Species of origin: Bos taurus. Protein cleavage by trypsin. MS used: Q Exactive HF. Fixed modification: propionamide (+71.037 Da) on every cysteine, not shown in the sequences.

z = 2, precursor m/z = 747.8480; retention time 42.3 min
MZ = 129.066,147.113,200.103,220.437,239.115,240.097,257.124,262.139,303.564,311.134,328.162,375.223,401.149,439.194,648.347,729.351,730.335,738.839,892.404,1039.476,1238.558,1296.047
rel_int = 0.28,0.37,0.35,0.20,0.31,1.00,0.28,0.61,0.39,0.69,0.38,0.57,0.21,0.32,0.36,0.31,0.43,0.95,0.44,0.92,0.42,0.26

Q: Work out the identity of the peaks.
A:
147.113 → y1
200.103 → int(QA)
239.115 → b2-18
240.097 → b2-17
257.124 → b2
262.139 → y2
311.134 → b3-17
328.162 → b3
375.223 → y3
439.194 → b4-17
738.839 → prec-18^2+
892.404 → y7
1039.476 → y8
1238.558 → y10

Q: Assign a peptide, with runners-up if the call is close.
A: QQAQFDECVLDK - 99%

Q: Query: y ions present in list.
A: y1, y2, y3, y7, y8 and y10.

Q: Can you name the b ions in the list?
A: b2 and b3.